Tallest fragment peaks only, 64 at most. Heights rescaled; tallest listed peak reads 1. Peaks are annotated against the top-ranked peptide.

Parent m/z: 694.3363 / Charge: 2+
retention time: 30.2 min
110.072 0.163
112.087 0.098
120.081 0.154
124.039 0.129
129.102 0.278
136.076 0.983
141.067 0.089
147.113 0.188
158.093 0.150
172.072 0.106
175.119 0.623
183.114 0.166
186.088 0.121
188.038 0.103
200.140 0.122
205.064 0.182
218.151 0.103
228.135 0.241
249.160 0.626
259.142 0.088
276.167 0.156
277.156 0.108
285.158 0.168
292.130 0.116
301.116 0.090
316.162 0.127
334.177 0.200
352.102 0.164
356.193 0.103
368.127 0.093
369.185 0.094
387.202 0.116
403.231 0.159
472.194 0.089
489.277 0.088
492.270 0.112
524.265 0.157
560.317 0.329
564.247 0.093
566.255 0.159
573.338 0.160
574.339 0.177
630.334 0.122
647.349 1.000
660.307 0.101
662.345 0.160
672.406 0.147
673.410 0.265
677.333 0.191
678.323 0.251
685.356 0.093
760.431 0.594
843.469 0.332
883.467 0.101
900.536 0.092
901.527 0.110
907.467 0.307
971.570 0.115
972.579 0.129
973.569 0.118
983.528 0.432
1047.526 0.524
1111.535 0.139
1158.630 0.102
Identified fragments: y1 = 175.119, y2 = 276.167, y4 = 489.277, y5 = 560.317, y6 = 647.349, y7 = 760.431, y8 = 907.467, y10 = 1111.535, b2 = 277.156, b3 = 334.177, y1-NH3 = 158.093, y8-CH4SO = 843.469, y10-CH4SO = 1047.526, b2-H2O = 259.142, b3-H2O = 316.162, b5-CH4SO = 564.247, b6-CH4SO = 677.333, a2 = 249.160, prec-CH4SO 2+ = 662.345, internal AN = 186.088, internal GM[Oxidation] = 205.064, internal ANV = 285.158, internal GM[Oxidation]M[Oxidation] = 352.102, internal YGM[Oxidation] = 368.127, imm(R-NH3) = 112.087, imm(Y) = 136.076
Ranked matches:
- LYGM[Oxidation]M[Oxidation]LSANVTR [0.99]
Modifications: oxidation on M4 and oxidation on M5
Theoretical neutral mass: 1386.6636 Da
Intensity explained: 58%
Backbone bonds with an ion: 9 of 11
Residues the ladder does not order: L1-Y2, N9-V10

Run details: organism=Triticum aestivum. The sample: material: protoplasts; genotype: transient expression of TaSGT1-GFP; treatment: bait TaSGT1-GFP; time: 16 h after transfection; extract: immunoprecipitation eluate. Peptides were generated by digestion with trypsin. MS/MS fragmentation: HCD.